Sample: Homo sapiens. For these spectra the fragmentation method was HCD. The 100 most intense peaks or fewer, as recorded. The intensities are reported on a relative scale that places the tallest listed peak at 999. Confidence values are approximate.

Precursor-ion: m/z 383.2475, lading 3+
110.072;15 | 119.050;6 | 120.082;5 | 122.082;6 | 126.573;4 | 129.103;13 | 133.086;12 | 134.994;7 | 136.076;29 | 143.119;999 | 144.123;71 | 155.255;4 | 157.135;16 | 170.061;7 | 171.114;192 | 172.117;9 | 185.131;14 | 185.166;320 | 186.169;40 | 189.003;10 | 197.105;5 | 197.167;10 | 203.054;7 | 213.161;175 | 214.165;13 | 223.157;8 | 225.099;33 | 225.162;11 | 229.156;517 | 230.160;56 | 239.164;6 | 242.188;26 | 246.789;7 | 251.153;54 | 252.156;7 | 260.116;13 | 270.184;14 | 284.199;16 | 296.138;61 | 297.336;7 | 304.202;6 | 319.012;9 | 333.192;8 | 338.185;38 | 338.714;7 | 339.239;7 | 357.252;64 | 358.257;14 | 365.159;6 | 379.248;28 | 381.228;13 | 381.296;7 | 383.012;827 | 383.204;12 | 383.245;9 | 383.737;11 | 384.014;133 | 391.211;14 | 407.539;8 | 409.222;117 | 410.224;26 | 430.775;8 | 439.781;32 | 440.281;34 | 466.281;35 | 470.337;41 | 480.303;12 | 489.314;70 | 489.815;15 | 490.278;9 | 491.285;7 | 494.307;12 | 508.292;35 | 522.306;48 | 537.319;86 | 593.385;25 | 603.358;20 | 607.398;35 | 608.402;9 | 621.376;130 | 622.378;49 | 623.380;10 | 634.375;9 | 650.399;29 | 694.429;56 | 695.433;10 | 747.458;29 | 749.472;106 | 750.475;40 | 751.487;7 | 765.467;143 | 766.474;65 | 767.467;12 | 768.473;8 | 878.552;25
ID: GIVLASHLKPL
Certainty: confident
Alternatives: none found
Elemental formula: C54H94N14O13
Precursor error: +7.1 ppm
Explained intensity: 66%
Source protein: Dynein axonemal assembly factor 19 (DNAAF19, Q8IW40)
Protein positions: 49-59
Order taken from the database: G1-I2, P10-L11
Labelled peaks:
m/z 229.156: y2
m/z 357.252: y3
m/z 470.337: y4
m/z 607.398: y5
m/z 304.202: y5++
m/z 694.429: y6
m/z 765.467: y7
m/z 878.552: y8
m/z 439.781: y8++
m/z 489.314: y9++
m/z 171.114: b2
m/z 270.184: b3
m/z 339.239: y3-H2O
m/z 338.714: y6-H2O++
m/z 747.458: y7-H2O
m/z 430.775: y8-H2O++
m/z 143.119: a2
m/z 242.188: a3
m/z 383.245: p+++
m/z 157.135: LA-CO internal
m/z 185.131: LA internal
m/z 185.166: IV-CO internal
m/z 197.105: SH-CO internal
m/z 213.161: IV internal
m/z 223.157: HL-CO internal
m/z 225.099: SH internal
m/z 251.153: HL internal
m/z 284.199: VLA internal
m/z 296.138: ASH internal
m/z 338.185: SHL internal
m/z 379.248: HLK internal
m/z 409.222: LASH internal
m/z 466.281: SHLK internal
m/z 110.072: imm. H
m/z 144.123: a2 iso1
m/z 172.117: b2 iso1
m/z 186.169: IV-CO internal iso1
m/z 214.165: IV internal iso1
m/z 230.160: y2 iso1
m/z 252.156: HL internal iso1
m/z 358.257: y3 iso1
m/z 410.224: LASH internal iso1
m/z 440.281: y8++ iso1
m/z 489.815: y9++ iso1
m/z 608.402: y5 iso1
m/z 695.433: y6 iso1
m/z 766.474: y7 iso1